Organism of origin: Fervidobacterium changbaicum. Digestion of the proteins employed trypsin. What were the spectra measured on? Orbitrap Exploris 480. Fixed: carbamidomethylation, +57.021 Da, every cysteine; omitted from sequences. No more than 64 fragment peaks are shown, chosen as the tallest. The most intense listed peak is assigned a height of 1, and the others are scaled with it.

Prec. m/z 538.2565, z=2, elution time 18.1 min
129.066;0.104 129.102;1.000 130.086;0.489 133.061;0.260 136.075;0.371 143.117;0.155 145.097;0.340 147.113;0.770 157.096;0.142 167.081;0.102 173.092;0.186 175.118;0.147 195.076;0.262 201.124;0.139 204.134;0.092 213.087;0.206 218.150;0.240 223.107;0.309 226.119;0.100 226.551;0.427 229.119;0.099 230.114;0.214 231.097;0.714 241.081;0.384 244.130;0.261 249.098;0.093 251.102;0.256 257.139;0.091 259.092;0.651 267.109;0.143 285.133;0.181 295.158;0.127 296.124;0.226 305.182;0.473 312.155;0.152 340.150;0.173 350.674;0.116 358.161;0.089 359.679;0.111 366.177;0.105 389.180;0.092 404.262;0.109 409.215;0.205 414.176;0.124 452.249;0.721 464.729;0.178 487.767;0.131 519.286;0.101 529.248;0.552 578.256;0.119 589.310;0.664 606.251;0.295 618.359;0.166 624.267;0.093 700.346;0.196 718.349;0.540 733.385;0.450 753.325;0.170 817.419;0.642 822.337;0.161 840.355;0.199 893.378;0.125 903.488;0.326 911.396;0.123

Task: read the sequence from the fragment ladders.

The precursor, m/z 538.2565 with charge state 2+, has neutral mass 1074.498 Da.

y ladder as read from the C-terminus, with water plus a proton (19.018) as the base:
y1 147.113: +128.095 = K
y2 218.150: +71.037 = A
y3 305.182: +87.032 = S
y4 452.249: +147.067 = F
y5 589.310: +137.061 = H
y6 718.349: +129.039 = E
y7 817.419: +99.070 = V
Delta mass, final y ion to intact peptide (MH+): 258.09 = a mass that would fit E + E

b series | from N-terminus | start H+ (1.007):
b2 259.092: +258.085 = a mass that would fit E + E
b3 358.161: +99.069 = V
b5 624.267: +266.106 = maybe E + H; order not shown

Sequence with mass gaps: <258.085>VEHFSAK.

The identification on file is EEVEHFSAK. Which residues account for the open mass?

Gap 258.085 -> EE (258.085)
Peptide mass: 1074.498 Da (calculated).

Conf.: 99%
Identified fragments:
129.102: y1-H2O
130.086: y1-NH3
147.113: y1
201.124: y2-NH3
218.150: y2
229.119: internal-EV
231.097: a2
241.081: b2-H2O
249.098: internal-EH-H2O
257.139: internal-HF-CO
259.092: b2
267.109: internal-EH
285.133: internal-HF
295.158: y5²⁺
305.182: y3
340.150: b3-H2O
350.674: y6-H2O²⁺
358.161: b3
359.679: y6²⁺
366.177: internal-VEH
409.215: y7²⁺
414.176: internal-EHF
452.249: y4
464.729: y8-H2O²⁺
529.248: precursor-H2O²⁺
589.310: y5
606.251: b5-H2O
624.267: b5
700.346: y6-H2O
718.349: y6
753.325: b6-H2O
817.419: y7
840.355: b7-H2O
911.396: b8-H2O